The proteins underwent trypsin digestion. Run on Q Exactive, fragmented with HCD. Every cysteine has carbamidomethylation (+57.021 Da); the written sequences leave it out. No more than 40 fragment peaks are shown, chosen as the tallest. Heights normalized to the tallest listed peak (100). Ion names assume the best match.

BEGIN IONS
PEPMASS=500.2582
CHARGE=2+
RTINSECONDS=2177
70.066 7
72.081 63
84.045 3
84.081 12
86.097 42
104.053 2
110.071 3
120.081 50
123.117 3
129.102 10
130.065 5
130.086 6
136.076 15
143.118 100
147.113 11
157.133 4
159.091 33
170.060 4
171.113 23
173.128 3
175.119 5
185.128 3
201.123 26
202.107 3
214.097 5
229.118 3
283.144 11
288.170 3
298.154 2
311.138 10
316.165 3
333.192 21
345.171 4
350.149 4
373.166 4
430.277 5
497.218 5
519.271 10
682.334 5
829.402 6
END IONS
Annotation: y1 +K 147.113, y2 +W 333.192, y3 +W 519.271, y4 +Y 682.334, y5 +F 829.402, b2 +AV 171.113, y1-H2O 129.102, y1-NH3 130.086, y2-NH3 316.165, a2 143.118, internal-FY-CO 283.144, internal-FY 311.138, internal-WW-CO 345.171, internal-YW 350.149, internal-WW 373.166, internal-FYW 497.218, V immonium 72.081, K-NH3 immonium 84.081, F immonium 120.081, Y immonium 136.076, W immonium 159.091
Hits:
1) AVFYWWK	99%
Modifications: none | Calculated monoisotopic mass: 998.5014 Da | Precursor error: +0.4 ppm | Explained intensity: 75% | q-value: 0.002 | Observed mass: 998.502 Da